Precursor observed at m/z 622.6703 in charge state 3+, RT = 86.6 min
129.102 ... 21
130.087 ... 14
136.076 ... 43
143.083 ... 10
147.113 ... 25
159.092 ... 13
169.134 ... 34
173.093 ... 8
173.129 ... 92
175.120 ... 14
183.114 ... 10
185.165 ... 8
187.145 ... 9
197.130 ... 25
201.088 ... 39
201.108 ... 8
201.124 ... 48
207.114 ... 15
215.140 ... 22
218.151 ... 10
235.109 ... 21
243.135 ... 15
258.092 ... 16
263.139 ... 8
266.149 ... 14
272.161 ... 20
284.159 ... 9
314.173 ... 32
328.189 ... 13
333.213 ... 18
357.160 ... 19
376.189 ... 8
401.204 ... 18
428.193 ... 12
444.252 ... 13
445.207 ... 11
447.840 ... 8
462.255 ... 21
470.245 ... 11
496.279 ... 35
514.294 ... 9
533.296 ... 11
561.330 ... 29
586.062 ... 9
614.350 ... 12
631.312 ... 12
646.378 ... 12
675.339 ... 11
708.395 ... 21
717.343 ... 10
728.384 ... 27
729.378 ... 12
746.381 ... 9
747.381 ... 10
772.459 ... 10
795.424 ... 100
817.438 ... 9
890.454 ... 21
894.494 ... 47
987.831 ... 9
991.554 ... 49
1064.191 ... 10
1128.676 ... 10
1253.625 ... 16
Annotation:
- 147.113: y1 +K
- 333.213: y3 +SV
- 462.255: y4 +E
- 561.330: y5 +V
- 708.395: y6 +F
- 795.424: y7 +S
- 894.494: y8 +V
- 991.554: y9 +P
- 496.279: y9²⁺
- 201.124: b2 +TV
- 272.161: b3 +A
- 401.204: b4 +E
- 514.294: b5 +L
- 728.384: b7 +VD
- 129.102: y1-H2O
- 130.087: y1-NH3
- 444.252: y4-H2O
- 183.114: b2-H2O
- 173.129: a2
- 169.134: internal-PV-CO
- 173.093: internal-AE-CO
- 197.130: internal-PV
- 201.088: internal-AE
- 207.114: internal-SF-CO
- 215.140: internal-EL-CO
- 235.109: internal-SF
- 243.135: internal-EL
- 266.149: internal-PVS-H2O
- 284.159: internal-PVS
- 314.173: internal-AEL
- 328.189: internal-LVD
- 376.189: internal-FVE
Likeliest peptide: TVAELVDFPVSFVESVK
Estimated probability: 0.99
Modifications: none
Share of listed intensity explained: 69%
Cleavages seen: 13 of 16
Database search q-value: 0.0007
Precursor neutral mass: 1864.989 Da
Cleavage: one end was not made by the enzyme
Order taken from the database: T1-V2, V6-D7, S15-V16

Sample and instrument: Proteins were proteolysed with trypsin. Fragmentation: HCD.